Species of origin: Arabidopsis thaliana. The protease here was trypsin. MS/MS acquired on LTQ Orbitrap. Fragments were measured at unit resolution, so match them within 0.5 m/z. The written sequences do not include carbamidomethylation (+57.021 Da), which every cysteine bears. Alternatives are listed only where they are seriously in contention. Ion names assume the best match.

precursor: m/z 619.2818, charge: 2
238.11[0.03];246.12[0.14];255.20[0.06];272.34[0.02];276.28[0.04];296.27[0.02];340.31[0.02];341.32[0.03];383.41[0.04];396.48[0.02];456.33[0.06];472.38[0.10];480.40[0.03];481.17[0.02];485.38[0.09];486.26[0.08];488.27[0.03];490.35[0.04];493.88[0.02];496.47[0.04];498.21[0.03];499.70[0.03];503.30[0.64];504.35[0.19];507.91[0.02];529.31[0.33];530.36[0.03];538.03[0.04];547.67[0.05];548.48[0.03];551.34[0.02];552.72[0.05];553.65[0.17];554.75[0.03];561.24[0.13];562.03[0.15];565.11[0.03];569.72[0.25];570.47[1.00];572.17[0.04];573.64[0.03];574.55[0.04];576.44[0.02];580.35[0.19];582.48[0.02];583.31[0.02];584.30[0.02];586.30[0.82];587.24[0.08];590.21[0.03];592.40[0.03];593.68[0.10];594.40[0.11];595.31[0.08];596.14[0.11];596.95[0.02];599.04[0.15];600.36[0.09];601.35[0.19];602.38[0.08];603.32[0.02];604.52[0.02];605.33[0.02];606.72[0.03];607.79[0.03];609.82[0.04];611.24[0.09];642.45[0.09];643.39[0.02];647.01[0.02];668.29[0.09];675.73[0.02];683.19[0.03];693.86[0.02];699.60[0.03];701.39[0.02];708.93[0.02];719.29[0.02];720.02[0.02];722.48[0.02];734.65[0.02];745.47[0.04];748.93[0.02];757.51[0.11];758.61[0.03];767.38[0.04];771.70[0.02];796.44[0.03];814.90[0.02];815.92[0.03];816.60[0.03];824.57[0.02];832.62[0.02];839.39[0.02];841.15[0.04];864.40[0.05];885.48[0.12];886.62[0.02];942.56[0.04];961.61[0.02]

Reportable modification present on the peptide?
Yes. To report: phosphorylation on S1.

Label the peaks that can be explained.
276.28 y2 +TR; 472.38 y4 +PV; 529.31 y5 +G; 642.45 y6 +L; 757.51 y7 +D; 885.48 y8 +Q; 942.56 y9 +G; 481.17 b4; 596.14 b5 +D; 255.20 b3-H3PO4; 498.21 b5-H3PO4; 611.24 b6-H3PO4; 668.29 b7-H3PO4; 864.40 b9-H3PO4; 570.47 prec-H3PO4++; 530.36 y5 isotope; 596.95 b5 isotope; 643.39 y6 isotope; 758.61 y7 isotope; 886.62 y8 isotope

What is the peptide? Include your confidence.
S(ph)QGQDLGPVTR
Conf.: firm, 99%

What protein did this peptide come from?
SUN domain-containing protein 1 (SUN1, Q9FF75), residues 63 to 73 (other genes whose proteins hold it: 3).

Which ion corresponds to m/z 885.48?
Ion y8 is the peak at m/z 885.48: the last 8 residues (QDLGPVTR), charge 1+.